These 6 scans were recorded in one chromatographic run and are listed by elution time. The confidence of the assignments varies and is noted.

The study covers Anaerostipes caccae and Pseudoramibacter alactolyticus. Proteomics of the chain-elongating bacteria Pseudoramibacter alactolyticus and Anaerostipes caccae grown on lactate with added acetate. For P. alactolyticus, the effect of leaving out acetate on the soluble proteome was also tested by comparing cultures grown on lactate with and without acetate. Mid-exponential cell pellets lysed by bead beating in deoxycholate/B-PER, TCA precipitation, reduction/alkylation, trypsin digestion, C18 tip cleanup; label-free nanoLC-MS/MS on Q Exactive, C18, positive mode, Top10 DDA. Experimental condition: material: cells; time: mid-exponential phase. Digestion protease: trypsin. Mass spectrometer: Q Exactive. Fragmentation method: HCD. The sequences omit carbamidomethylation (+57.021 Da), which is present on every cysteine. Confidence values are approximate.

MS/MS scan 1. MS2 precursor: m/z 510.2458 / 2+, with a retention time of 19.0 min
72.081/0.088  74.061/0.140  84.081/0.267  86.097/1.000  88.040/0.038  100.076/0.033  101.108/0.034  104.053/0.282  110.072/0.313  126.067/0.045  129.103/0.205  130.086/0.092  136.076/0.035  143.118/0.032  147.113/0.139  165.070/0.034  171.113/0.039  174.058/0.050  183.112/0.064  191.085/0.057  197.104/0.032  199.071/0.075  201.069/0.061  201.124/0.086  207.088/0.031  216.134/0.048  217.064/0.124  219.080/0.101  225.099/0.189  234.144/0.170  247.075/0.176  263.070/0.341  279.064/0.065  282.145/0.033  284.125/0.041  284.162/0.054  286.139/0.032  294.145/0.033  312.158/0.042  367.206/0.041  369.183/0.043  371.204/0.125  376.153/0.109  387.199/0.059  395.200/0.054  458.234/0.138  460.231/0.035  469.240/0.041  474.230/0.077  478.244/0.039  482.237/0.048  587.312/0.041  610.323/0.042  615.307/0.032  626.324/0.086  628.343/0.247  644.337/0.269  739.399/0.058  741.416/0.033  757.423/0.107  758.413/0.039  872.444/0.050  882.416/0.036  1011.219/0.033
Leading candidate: M(+15.99)DLGLSH(+15.99)SK
Probability correct: 0.75
Observed mass: 1018.477 Da
Peak labels: imm L/I 86.097 | b2 263.070 | imm H 110.072 | imm M 104.053 | y6 644.337 | imm K-NH3 84.081 | y1-H2O 129.103 | y2 234.144 | y1 147.113 | b3 376.153 | y7 757.423 | y1-NH3 130.086 | y6-H2O 626.324 | internal-LS 201.124 | y4 474.230 | b2-CH4SO 199.071 | internal-LS-H2O 183.112 | y3 387.199 | y8 872.444 | y2-H2O 216.134 | y3-H2O 369.183 | y5 587.312 | internal-LG 171.113 | prec-CH4SO 2+ 478.244 | imm D 88.040 | imm K 101.108 | internal-DLG 286.139 | internal-LG-CO 143.118

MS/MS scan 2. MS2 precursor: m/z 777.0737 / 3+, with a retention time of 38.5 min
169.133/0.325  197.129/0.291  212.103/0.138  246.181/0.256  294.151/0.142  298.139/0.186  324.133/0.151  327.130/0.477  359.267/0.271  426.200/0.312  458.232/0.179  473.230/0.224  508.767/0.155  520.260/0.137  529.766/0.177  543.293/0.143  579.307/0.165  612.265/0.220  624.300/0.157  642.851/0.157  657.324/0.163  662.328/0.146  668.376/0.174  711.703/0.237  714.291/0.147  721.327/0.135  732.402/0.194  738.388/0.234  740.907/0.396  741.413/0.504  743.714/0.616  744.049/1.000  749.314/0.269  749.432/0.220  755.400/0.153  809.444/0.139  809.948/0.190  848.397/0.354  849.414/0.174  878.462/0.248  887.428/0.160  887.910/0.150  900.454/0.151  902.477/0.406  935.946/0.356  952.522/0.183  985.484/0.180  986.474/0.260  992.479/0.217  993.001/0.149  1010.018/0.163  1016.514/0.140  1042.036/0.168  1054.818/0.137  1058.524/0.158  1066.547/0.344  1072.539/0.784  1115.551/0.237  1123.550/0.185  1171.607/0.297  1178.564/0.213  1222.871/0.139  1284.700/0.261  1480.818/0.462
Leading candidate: VPNDVADHPVLVGHEFAGDIVK with an M+1 precursor
Probability correct: 0.99
Mods: none | Elemental formula: C105H162N28O32 | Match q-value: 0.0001 | Observed mass: 2328.199 Da (M+1 peak)
Peak labels: y21 3+ isotope 744.049 | y10 1072.539 | y21 3+ 743.714 | y14 2+ isotope 741.413 | internal-PND 327.130 | y14 1480.818 | y17 2+ 902.477 | y14 2+ 740.907 | b8 848.397 | y20 2+ 1066.547 | a2 169.133 | b4 426.200 | y11 1171.607 | b2 197.129 | y3 359.267 | y12 1284.700 | y2 246.181 | y8 878.462 | b9 2+ 473.230 | internal-PNDVAD 612.265 | y7 749.432 | y7-NH3 732.402 | y15 2+ isotope 809.948 | b19 2+ 985.484 | b20 2+ 1042.036 | b11 2+ 579.307 | y12 2+ 642.851 | internal-ADH 324.133 | y15 2+ 809.444 | internal-PN 212.103

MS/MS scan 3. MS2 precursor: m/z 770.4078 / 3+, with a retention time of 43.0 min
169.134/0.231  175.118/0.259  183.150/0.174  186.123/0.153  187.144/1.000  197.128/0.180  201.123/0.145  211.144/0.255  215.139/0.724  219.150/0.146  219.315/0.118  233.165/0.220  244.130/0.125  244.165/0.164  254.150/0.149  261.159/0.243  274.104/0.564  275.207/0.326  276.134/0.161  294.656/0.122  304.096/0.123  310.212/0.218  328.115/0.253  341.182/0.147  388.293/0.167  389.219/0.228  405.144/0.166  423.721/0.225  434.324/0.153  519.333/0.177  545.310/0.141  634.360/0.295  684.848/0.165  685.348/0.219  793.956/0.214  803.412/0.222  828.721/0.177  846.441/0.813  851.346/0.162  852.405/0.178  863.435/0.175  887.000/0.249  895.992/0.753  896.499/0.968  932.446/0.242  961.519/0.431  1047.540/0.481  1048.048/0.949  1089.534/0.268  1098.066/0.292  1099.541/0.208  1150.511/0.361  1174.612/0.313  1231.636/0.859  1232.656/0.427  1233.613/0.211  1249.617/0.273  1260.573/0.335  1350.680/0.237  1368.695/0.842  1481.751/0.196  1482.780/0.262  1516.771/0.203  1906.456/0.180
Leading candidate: LTGDMPLVLHGGTGIPDDMIKK with an M+1 precursor
Probability correct: 0.99
Mods: none | Elemental formula: C101H170N26O31S2 | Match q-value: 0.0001 | Observed mass: 2308.202 Da (M+1 peak)
Peak labels: a2 187.144 | y17 2+ isotope 896.499 | y20 2+ isotope 1048.048 | y12 1231.636 | y13 1368.695 | y7 846.441 | y17 2+ 895.992 | b2 215.139 | internal-TGD 274.104 | y20 2+ 1047.540 | y18 2+ 961.519 | y2 275.207 | y11 1174.612 | y5 634.360 | y21 2+ 1098.066 | internal-PL 211.144 | internal-PDD 328.115 | y17-H2O 2+ 887.000 | y13-H2O 1350.680 | y7 2+ 423.721 | y13 2+ isotope 685.348 | internal-PLV 310.212 | b2-H2O 197.128 | y4 519.333 | internal-PL-CO 183.150 | y3 388.293 | internal-TGDM 405.144 | y13 2+ 684.848 | a3 244.165 | b3-H2O 254.150 | internal-GDM 304.096

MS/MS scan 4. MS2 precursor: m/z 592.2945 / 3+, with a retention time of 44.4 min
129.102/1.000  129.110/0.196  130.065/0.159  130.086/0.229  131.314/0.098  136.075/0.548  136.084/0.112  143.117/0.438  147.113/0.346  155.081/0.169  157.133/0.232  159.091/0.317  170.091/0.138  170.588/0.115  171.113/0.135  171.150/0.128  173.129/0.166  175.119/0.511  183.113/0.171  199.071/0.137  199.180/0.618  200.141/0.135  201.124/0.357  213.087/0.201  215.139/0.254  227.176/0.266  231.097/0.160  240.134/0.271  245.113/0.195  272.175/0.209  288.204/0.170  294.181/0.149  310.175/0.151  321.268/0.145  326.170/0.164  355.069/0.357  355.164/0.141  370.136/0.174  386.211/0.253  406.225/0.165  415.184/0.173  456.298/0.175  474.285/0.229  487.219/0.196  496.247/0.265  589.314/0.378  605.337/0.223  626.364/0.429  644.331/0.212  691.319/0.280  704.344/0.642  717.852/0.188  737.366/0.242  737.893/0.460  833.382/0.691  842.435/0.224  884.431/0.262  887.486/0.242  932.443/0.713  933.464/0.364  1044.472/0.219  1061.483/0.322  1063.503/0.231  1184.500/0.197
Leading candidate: IIDGSQVEVEDDWLR with an M+1 precursor
Probability correct: 0.99
Mods: none | Elemental formula: C77H120N20O28 | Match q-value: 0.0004 | Observed mass: 1773.862 Da (M+1 peak)
Peak labels: y7 932.443 | y6 833.382 | y5 704.344 | a2 199.180 | y1 175.119 | y4 589.314 | y8 1061.483 | imm W 159.091 | b2 227.176 | y3 474.285 | b8 842.435 | y8-NH3 1044.472 | y2 288.204

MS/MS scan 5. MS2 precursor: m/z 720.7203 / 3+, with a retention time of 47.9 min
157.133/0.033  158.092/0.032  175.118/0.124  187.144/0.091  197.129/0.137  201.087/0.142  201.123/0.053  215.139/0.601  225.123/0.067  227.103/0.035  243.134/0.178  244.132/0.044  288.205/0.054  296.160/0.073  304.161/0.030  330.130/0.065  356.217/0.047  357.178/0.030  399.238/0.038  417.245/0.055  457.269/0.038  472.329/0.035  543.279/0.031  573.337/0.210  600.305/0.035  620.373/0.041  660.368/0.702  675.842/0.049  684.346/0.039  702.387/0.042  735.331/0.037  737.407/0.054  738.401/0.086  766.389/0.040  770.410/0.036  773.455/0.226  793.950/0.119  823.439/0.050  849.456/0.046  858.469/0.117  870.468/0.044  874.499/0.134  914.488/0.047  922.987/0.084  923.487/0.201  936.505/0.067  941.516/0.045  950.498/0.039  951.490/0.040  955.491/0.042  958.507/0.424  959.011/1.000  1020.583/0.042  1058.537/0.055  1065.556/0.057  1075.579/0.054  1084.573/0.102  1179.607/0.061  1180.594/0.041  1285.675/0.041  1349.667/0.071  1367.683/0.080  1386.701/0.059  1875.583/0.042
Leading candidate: EIAEELRLENSTISGVLER with an M+2 precursor
Probability correct: 0.99
Mods: none | Elemental formula: C91H156N26O34 | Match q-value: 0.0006 | Observed mass: 2159.139 Da (M+2 peak)
Peak labels: y17 2+ isotope 959.011 | y6 660.368 | a2 215.139 | y17 2+ 958.507 | y7 773.455 | y5 573.337 | y16 2+ isotope 923.487 | b2 243.134 | internal-AE 201.087 | y8 874.499 | y1 175.118 | y14 2+ 793.950 | y15 2+ 858.469 | y16 2+ 922.987 | b12-H2O 1367.683 | b3-H2O 296.160 | b2-H2O 225.123 | b8-H2O 936.505 | internal-AEE 330.130 | b10-H2O 1179.607 | b9-H2O 1065.556 | y10-NH3 1058.537 | y3 417.245 | y13 2+ 737.407 | y10 1075.579 | internal-IS 201.123 | b7-H2O 823.439 | y16-NH3 2+ 914.488 | y15-H2O 2+ 849.456 | b10-NH3 1180.594 | b12-H2O 2+ 684.346 | y3-H2O 399.238 | y1-NH3 158.092 | internal-LEN 357.178 | y2 304.161

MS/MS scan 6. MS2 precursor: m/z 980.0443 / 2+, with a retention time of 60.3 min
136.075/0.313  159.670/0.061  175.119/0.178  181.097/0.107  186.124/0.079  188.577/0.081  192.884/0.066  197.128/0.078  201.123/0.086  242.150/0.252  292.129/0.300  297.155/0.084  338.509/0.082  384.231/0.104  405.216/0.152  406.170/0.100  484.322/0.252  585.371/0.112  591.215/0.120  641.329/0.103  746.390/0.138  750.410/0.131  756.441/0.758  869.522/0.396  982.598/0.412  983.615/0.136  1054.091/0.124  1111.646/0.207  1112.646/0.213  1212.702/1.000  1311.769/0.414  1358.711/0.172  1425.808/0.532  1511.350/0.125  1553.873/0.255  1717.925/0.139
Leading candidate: AGIYQNVTELIGNTPLVR with an M+1 precursor
Probability correct: 0.99
Mods: none | Elemental formula: C87H144N24O27 | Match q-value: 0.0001 | Observed mass: 1958.074 Da (M+1 peak)
Peak labels: y11 1212.702 | y7 756.441 | y13 1425.808 | y12 1311.769 | y9 982.598 | y8 869.522 | imm Y 136.075 | internal-YQ 292.129 | y14 1553.873 | y4 484.322 | b3 242.150 | y10 isotope 1112.646 | y10 1111.646 | y1 175.119 | b4 405.216 | b7 746.390 | y5 585.371 | internal-YQN 406.170 | internal-VT 201.123